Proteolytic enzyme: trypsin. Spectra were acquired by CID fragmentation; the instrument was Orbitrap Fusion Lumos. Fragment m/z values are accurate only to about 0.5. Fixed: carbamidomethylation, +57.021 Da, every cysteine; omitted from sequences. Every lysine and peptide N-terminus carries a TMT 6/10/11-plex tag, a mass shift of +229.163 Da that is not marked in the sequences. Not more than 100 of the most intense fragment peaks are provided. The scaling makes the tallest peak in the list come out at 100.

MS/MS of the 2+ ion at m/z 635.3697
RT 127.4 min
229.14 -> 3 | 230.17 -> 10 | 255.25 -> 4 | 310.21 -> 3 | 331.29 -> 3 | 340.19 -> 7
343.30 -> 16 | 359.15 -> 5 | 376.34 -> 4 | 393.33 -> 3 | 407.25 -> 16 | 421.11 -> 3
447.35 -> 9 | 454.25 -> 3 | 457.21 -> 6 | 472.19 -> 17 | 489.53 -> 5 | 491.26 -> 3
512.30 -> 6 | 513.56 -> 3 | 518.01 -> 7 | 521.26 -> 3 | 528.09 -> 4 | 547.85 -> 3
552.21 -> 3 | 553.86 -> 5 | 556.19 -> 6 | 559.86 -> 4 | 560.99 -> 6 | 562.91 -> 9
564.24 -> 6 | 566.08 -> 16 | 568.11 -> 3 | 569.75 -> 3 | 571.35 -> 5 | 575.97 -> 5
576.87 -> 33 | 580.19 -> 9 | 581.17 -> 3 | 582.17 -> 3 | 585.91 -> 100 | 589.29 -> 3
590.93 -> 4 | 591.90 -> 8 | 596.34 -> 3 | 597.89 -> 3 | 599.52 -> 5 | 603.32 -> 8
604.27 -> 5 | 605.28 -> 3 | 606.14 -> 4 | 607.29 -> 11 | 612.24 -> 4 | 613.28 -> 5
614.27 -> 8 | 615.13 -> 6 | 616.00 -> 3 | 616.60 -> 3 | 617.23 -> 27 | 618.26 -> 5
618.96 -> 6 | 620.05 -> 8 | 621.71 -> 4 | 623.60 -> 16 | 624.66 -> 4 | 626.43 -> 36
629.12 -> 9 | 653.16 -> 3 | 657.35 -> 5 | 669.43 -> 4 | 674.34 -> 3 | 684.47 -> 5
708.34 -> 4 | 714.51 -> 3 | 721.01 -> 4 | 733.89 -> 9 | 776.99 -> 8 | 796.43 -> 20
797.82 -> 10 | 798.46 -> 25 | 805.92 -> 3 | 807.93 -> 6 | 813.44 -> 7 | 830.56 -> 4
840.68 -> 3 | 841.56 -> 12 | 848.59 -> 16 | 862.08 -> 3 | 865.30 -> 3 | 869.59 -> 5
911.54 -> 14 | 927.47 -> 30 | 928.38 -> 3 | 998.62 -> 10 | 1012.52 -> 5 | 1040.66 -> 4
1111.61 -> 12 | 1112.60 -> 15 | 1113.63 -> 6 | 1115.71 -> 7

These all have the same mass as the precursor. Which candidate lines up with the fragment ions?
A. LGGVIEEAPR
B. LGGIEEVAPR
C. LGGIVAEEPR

LGGVIEEAPR (A).

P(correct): 98%
Peaks accounted for:
472.19	y4
813.44	y7
407.25	y7^2
927.47	y9
457.21	b3
669.43	b5
798.46	b6
998.62	b8
454.25	y4-18
796.43	y7-17
343.30	b1 or y3
626.43	precursor-18^2
928.38	y9 isotope